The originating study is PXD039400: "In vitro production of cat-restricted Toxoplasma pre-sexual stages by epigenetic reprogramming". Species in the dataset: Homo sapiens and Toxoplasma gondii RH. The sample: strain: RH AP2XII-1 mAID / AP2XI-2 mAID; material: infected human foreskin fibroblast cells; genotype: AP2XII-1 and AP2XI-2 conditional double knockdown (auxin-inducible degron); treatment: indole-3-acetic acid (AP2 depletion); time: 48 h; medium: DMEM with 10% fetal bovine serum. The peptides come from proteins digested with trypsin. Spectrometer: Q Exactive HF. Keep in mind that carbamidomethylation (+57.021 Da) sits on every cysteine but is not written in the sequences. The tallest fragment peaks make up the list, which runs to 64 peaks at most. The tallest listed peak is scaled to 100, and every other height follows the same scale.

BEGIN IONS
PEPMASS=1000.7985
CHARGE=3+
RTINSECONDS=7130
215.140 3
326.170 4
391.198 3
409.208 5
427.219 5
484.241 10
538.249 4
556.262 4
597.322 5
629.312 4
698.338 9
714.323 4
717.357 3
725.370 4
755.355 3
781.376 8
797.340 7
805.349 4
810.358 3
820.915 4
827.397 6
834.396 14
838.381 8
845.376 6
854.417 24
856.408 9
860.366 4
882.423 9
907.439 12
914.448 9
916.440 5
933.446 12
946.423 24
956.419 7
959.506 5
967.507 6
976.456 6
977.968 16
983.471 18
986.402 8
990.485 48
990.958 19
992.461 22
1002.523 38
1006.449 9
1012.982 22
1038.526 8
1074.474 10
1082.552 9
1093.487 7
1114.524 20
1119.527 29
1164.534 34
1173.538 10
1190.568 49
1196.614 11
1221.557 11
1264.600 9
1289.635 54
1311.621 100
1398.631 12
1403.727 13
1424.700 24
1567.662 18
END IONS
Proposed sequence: LTEESLTSDAANDNHIVAEGVSEESLNR
Reliability: fairly high
Modified residues: none
Molecular formula: C122H198N36O52
Calculated monoisotopic mass: 2999.3956 Da
Precursor error: -7.3 ppm
Explained intensity: 32%
Backbone bonds with an ion: 9 of 27
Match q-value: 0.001
From protein: Tetratricopeptide repeat protein 39C (TTC39C, Q8N584)
Position in protein: 187-214
Organism: Homo sapiens
Observed mass: 2999.374 Da
Residues whose order the peaks leave open: L1-T2, S5-L6, T7-D9, A10-I16, G20-V21, S22-R28
Explained peaks:
b2: 215.140
b3-H2O: 326.170
y7: 834.396
y8-NH3: 916.440
b9: 976.456
y9: 990.485
y19++: 1012.982
y10: 1119.527
y22++: 1164.534
y11-NH3: 1173.538
y11: 1190.568
y24++: 1264.600
y12: 1289.635